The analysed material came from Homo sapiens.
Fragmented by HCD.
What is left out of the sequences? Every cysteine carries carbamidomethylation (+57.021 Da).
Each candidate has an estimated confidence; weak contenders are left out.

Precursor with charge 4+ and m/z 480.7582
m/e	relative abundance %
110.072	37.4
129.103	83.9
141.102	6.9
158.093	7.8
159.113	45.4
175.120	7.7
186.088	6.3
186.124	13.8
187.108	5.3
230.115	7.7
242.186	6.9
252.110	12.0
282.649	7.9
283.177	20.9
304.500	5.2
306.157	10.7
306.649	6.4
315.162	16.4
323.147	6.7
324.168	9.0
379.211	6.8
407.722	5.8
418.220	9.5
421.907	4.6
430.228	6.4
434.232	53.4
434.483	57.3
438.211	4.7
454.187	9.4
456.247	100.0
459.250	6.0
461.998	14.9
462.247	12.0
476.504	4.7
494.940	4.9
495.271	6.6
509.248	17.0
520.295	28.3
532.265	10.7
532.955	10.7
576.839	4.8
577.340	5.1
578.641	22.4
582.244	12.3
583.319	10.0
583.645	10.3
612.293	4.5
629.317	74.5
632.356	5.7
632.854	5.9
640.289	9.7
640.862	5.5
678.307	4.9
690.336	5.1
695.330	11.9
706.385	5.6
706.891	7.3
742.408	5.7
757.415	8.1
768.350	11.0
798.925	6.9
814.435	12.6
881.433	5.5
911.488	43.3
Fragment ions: y1 +R = 175.120, y3 +GW = 418.220, y4 +N = 532.265, y5 +P = 629.317, y5²⁺ = 315.162, y6 +K = 757.415, y6²⁺ = 379.211, y7 +G = 814.435, y7²⁺ = 407.722, y8 +P = 911.488, y8²⁺ = 456.247, y8³⁺ = 304.500, y9²⁺ +K = 520.295, y10²⁺ +L = 576.839, y11²⁺ +Q = 640.862, y12²⁺ +M = 706.385, y13³⁺ +A = 494.940, y14²⁺ +N = 798.925, y14³⁺ = 532.955, y15³⁺ +H = 578.641, y15⁴⁺ = 434.232, b2 +SV = 187.108, b3 +H = 324.168, b4 +N = 438.211, b5 +A = 509.248, b6 +M = 640.289, b7 +Q = 768.350, b8 +L = 881.433, y1-NH3 = 158.093, y5-NH3 = 612.293, y5-NH3²⁺ = 306.649, y11-NH3²⁺ = 632.356, b3-H2O = 306.157, a2 = 159.113, precursor-NH3⁴⁺ = 476.504, int NA = 186.088, int GK = 186.124, int LK = 242.186, int HN = 252.110, int KPG = 283.177, int HNA = 323.147, int HNAM = 454.187, imm(H) = 110.072, y15⁴⁺ iso1 = 434.483, y13³⁺ iso1 = 495.271, y10²⁺ iso1 = 577.340, y11-NH3²⁺ iso1 = 632.854, y12²⁺ iso1 = 706.891
Best candidate: SVHNAMQLKPGKPNGWR - confident
PTMs: none; Elemental formula: C84H134N28O22S; Theoretical neutral mass: 1918.9948 Da; Intensity explained: 79%; Cleavages seen: 14 of 16; Observed mass: 1919.004 Da; Stretches of unproven order: S1-V2, G15-W16